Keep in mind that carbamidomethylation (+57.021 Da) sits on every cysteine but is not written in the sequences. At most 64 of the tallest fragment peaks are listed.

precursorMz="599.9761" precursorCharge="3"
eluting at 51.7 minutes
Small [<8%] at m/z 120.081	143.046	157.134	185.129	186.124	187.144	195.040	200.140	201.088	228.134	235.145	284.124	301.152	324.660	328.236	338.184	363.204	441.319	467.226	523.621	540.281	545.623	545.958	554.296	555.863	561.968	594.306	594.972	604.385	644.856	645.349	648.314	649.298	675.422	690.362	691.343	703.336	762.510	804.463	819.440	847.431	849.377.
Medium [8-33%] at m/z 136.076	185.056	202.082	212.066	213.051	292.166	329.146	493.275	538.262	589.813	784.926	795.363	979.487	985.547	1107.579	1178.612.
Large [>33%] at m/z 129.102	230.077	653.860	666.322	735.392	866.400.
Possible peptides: {"DNVYKAKLAEQAERY": "99%"}
Modifications: none | Molecular formula: C79H124N22O26 | Calculated monoisotopic mass: 1796.9057 Da | Precursor mass error: +0.4 ppm | Backbone bonds with an ion: 12 of 14 | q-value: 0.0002
Peak assignments: 230.077 [b2+], 866.400 [y7+], 653.860 [y11++], 735.392 [y12++], 666.322 [y5+], 538.262 [y4+], 795.363 [y6+], 979.487 [y8+], 136.076 [imm Y], 329.146 [b3+], 1178.612 [y10+], 493.275 [b9-H2O++], 589.813 [y10++], 292.166 [int YK], 213.051 [b2-NH3+], 202.082 [a2+], 784.926 [y13++], 212.066 [b2-H2O+], 1107.579 [y9+], 985.547 [b9-H2O+], 649.298 [y5-NH3+], 594.306 [prec-NH3+++], 554.296 [y9++], 301.152 [a3+], 338.184 [y2+], 467.226 [y3+], 200.140 [int KA], 523.621 [y13+++], 157.134 [int LA-CO], 691.343 [b6+], 819.440 [b7+], 645.349 [y11-NH3++], 324.660 [y5-H2O++], 648.314 [y5-H2O+], 441.319 [int KAKL], 849.377 [y7-NH3+], 185.129 [int LA], 328.236 [int KAK], 363.204 [int YKA], 201.088 [int AE], 644.856 [y11-H2O++]

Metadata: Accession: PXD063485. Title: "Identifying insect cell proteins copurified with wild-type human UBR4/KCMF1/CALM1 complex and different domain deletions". The sample was obtained from Trichoplusia ni. Sample details: strain: High Five cells; material: purified recombinant human UBR4/KCMF1/CALM1 complex with copurified insect proteins; extract: HisTrap affinity and size-exclusion purification. The digesting enzyme was Asp-N. Measured on Orbitrap Exploris 480 (HCD).